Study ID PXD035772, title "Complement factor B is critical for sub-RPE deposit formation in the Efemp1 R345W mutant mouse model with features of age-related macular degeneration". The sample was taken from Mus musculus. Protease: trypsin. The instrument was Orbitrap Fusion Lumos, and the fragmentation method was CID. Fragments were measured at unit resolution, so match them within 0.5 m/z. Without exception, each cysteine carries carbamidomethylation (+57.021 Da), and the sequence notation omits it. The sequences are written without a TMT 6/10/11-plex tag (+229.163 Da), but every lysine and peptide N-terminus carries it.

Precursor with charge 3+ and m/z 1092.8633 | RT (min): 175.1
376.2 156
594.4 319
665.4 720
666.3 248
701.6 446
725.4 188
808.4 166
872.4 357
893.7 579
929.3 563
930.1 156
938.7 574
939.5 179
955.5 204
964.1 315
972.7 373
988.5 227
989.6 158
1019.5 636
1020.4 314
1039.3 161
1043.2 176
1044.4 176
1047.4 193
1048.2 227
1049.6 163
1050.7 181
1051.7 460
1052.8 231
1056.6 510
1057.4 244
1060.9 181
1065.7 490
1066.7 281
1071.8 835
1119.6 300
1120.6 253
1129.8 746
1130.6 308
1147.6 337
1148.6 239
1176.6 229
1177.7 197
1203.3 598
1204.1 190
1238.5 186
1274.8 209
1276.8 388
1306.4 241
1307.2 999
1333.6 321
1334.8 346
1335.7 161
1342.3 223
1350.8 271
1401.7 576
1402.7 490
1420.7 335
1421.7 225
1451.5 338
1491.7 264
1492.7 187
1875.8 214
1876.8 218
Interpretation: VQHAPPEMGPQPSAEASWQFFM(+15.99)SDK (confidence 0.99)
Modifications: oxidation on M22 | Bond coverage: 14 of 24 | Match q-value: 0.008 | From protein: S-arrestin (Sag, P20443) | Location: 178-202 | Protein's organism: Mus musculus
Identified fragments: {"376.2": "y(1)", "594.4": "b(3)", "665.4": "b(4)", "666.3": "b(4) 13C", "701.6": "b(11)++", "725.4": "y(4)", "872.4": "y(5)", "893.7": "b(15)++", "929.3": "b(16)++", "938.7": "y(14)++", "972.7": "b(17)++", "988.5": "b(7)", "989.6": "b(7) 13C", "1019.5": "y(6)", "1020.4": "y(6) 13C", "1056.6": "b(18)-H2O++", "1065.7": "b(18)++", "1119.6": "b(8)", "1120.6": "b(8) 13C", "1129.8": "b(19)++", "1147.6": "y(7)", "1148.6": "y(7) 13C", "1176.6": "b(9)", "1177.7": "b(9) 13C", "1203.3": "b(20)++", "1276.8": "b(21)++", "1306.4": "y(21)++", "1333.6": "y(8)", "1342.3": "y(22)++", "1401.7": "b(11)", "1402.7": "b(11) 13C", "1420.7": "y(9)", "1421.7": "y(9) 13C", "1451.5": "b(24)++", "1491.7": "y(10)", "1492.7": "y(10) 13C", "1875.8": "y(14)", "1876.8": "y(14) 13C"}